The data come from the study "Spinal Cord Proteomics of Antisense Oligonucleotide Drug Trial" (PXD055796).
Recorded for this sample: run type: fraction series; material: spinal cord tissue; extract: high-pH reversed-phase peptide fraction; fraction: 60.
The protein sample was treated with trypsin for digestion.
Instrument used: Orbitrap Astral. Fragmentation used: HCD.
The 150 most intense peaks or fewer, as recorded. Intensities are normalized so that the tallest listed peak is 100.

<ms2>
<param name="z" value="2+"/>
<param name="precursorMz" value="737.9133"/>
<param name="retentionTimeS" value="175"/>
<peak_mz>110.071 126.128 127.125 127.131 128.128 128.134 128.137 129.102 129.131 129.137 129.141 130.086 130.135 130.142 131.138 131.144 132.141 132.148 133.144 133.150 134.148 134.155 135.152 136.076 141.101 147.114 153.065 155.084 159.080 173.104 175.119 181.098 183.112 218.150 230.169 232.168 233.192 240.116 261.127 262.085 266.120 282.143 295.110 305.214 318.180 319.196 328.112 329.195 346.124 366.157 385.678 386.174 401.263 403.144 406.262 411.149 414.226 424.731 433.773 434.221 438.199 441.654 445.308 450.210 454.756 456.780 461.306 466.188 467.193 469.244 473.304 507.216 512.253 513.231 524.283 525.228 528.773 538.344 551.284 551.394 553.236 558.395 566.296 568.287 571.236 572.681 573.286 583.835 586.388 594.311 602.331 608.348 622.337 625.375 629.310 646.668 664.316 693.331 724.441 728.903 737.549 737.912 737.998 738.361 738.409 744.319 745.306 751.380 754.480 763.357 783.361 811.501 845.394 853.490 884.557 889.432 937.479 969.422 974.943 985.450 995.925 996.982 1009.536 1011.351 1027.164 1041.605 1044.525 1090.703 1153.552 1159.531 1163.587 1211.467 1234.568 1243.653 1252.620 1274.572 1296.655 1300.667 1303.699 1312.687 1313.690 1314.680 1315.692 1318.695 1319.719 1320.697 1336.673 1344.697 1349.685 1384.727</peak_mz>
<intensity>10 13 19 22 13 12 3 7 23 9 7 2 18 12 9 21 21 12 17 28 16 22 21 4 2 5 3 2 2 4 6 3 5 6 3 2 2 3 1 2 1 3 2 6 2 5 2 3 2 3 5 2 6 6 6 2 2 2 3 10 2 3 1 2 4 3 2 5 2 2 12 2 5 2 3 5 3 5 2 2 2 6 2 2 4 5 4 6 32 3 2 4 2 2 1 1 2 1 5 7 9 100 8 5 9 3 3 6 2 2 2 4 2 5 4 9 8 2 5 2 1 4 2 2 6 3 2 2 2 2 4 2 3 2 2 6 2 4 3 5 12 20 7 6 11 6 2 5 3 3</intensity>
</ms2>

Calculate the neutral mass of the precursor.
Subtract 1.00728 from the m/z and multiply the result by 2: 1473.812 Da.

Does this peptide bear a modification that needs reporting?
Affirmative: a TMTpro tag on the N-terminus.

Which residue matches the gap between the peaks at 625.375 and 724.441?
It works out to 99.066, which fits valine (V) (residue mass 99.068).

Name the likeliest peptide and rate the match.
{"(tmtpro)-TSEEVSHILR": 0.99}

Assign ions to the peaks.
110.07 imm H; 126.13 reporter ion; 127.13 reporter ion; 127.13 reporter ion; 128.13 reporter ion; 128.13 reporter ion; 128.14 reporter ion; 129.13 reporter ion; 129.14 reporter ion; 129.14 reporter ion; 130.14 reporter ion; 130.14 reporter ion; 131.14 reporter ion; 131.14 reporter ion; 132.14 reporter ion; 132.15 reporter ion; 133.14 reporter ion; 133.15 reporter ion; 134.15 reporter ion; 134.16 reporter ion; 135.15 reporter ion; 175.12 y1; 305.21 whole tag; 406.26 b1; 528.77 b7-18(2+); 538.34 y4; 594.31 b8(2+); 608.35 y5-17; 622.34 b3; 625.38 y5; 724.44 y6; 728.90 parent-18(2+); 737.91 parent(2+); 738.41 parent(2+) M+1; 751.38 b4; 853.49 y7; 937.48 b6

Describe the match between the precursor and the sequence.
The theoretical m/z is 737.9129, which gives an error of +0.6 ppm.

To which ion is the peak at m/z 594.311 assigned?
What appears at m/z 594.311 is b8(2+), namely the first 8 residues (TSEEVSHI), charge 2+.